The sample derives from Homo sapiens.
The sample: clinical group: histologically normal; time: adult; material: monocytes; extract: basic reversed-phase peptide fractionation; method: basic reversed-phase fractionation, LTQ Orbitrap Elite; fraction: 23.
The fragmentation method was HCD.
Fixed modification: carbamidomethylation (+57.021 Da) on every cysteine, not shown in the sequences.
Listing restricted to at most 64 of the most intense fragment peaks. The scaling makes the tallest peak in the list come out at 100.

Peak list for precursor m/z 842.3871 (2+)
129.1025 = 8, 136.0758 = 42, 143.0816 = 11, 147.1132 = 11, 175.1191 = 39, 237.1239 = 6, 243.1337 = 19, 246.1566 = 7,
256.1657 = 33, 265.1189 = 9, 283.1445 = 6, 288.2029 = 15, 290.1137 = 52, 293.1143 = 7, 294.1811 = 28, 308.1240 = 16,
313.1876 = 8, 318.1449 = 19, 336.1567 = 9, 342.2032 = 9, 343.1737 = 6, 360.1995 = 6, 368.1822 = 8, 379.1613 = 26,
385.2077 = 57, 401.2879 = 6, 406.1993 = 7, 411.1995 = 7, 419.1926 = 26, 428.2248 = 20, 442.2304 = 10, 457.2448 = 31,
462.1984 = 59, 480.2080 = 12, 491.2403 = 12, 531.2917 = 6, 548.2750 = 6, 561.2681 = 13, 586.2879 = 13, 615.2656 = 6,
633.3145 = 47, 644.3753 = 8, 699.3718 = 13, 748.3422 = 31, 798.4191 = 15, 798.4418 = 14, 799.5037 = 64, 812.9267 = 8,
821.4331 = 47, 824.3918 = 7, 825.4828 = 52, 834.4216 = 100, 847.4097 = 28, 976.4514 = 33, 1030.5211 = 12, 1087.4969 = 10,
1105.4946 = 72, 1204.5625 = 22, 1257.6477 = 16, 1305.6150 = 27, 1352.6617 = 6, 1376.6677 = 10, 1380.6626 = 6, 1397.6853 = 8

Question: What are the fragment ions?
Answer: [(175.12, "y1"), (246.16, "y2"), (360.20, "y3"), (491.24, "y4"), (633.31, "y6"), (748.34, "y7"), (847.41, "y8"), (976.45, "y9"), (1105.49, "y10"), (1204.56, "y11"), (1305.62, "y12"), (308.12, "b2"), (379.16, "b3"), (480.21, "b4"), (343.17, "y3-NH3"), (290.11, "b2-H2O"), (462.20, "b4-H2O"), (561.27, "b5-H2O"), (143.08, "int AA"), (318.14, "int YAT-H2O"), (336.16, "int YAT"), (136.08, "immonium Y")]

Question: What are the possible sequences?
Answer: [Carbamyl]-TYATVEEVDAAMNAR - confident, 99%

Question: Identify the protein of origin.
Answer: Heterogeneous nuclear ribonucleoprotein A1 (HNRNPA1, P09651), residues 61 to 75 (shared; other genes: 1).

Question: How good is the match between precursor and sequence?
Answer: m/z calculated: 842.3858. Resulting error: +1.6 ppm.